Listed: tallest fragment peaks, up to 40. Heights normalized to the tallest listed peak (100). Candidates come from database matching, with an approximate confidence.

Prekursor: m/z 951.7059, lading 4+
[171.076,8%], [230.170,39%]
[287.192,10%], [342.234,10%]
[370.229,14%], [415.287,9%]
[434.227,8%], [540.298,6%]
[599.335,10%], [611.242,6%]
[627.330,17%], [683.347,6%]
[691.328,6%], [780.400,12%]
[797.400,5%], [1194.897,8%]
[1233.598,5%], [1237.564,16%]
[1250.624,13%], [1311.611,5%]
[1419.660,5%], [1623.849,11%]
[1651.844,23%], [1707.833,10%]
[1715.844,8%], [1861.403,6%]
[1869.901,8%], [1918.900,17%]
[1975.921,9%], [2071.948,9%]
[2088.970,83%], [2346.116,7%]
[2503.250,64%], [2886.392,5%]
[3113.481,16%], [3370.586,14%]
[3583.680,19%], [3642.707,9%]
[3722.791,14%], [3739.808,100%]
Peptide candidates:
  (+229.16)-GM(+15.99)P(+15.99)GSP(+15.99)GGPGNDGK(+229.16)P(+15.99)GPP(+15.99)GSQGESGRP(+15.99)GPP(+15.99)GPSGPR (confidence 35%)
Precursor neutral mass: 3802.794 Da
Fragment annotation: P(+15.99)G internal = 171.076, cleaved tag = 230.170, b1 = 287.192, b2-CH4SO = 370.229, GK(+229.16) internal = 415.287, b2 = 434.227, b4-CH4SO = 540.298, b5-CH4SO = 627.330, y7 = 683.347, b5 = 691.328, y8 = 780.400, b7-CH4SO = 797.400, y13-NH3 = 1233.598, b12-CH4SO = 1237.564, y13 = 1250.624, y15-NH3 = 1419.660, b14-CH4SO = 1651.844, b14 = 1715.844, y20 = 1918.900, y21 = 1975.921, y22-NH3 = 2071.948, y22 = 2088.970, y24 = 2503.250, y28 = 2886.392, y31 = 3113.481, y34 = 3370.586

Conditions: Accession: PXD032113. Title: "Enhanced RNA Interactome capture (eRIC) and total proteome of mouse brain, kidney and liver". Organism: Mus musculus. Proteolysis: trypsin. Instrument: Orbitrap Fusion Lumos.